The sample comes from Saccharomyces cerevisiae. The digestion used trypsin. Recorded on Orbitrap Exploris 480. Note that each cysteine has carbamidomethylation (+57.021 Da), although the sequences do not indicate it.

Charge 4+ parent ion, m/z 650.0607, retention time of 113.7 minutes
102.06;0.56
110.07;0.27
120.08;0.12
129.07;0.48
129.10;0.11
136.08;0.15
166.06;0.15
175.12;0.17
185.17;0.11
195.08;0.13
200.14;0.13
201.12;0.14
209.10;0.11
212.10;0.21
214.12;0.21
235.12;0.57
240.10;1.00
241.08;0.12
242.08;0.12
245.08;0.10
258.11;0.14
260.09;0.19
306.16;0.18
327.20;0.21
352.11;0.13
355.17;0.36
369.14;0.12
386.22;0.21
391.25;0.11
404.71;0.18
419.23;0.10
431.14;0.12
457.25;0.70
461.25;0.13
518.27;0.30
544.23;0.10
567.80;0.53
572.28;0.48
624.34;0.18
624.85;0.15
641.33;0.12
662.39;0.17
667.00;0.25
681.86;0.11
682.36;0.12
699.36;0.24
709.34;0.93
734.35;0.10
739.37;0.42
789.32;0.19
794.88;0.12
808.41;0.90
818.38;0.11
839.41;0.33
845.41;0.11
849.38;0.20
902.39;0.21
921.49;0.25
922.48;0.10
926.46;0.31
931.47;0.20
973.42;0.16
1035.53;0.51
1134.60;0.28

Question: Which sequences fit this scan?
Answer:
- EQEDPHAIAEDDIVNIVHDAPNR | 99%

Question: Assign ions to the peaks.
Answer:
102.06: a1
110.07: immonium H
175.12: y1
209.10: internal HA
212.10: internal PN
214.12: internal VN
235.12: internal PH
240.10: b2-H2O
241.08: b2-NH3
245.08: internal ED
258.11: b2
306.16: internal PHA
327.20: internal IVN
355.17: y6++
369.14: b3-H2O
386.22: y3
404.71: y7++
431.14: internal AEDD
457.25: y4
461.25: y8++
518.27: y9++
567.80: y10++
572.28: y5
624.34: y11++
667.00: y18+++
681.86: y12++
682.36: y12++ 13C
699.36: y19+++
709.34: y6
739.37: y13++
789.32: b7-H2O
794.88: y14-H2O++
808.41: y7
839.41: y15++
902.39: b8-H2O
921.49: y8
922.48: y17-H2O++
931.47: y17++
973.42: b9-H2O
1035.53: y9
1134.60: y10